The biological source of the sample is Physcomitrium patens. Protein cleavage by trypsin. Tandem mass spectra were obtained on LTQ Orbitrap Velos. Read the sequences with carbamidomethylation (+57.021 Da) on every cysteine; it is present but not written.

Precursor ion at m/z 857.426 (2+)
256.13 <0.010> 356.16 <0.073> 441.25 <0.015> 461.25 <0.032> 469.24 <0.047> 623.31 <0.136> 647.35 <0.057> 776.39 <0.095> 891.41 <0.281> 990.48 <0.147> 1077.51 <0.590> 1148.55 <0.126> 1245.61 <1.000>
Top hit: [Gln->pyro-Glu]-QFPLPASVDESVSQAR, 0.99
Modifications: cyclisation to pyroglutamate on the N-terminus | Elemental formula: C75H116N20O26 | Theoretical neutral mass: 1712.8370 Da | Matched intensity: 100% | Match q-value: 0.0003 | Source protein: DUF1995 domain-containing protein (LOC112291477, A0A2K1JJ40) | Order taken from the database: Q1-P3, S11-V12, S13-R16
Explained peaks: 1245.61 = y12 | 1077.51 = y10 | 891.41 = y8 | 990.48 = y9 | 623.31 = y12++ | 1148.55 = y11 | 776.39 = y7 | 356.16 = b3 | 647.35 = y6 | 469.24 = b4 | 461.25 = y4 | 441.25 = a4 | 256.13 = PAS internal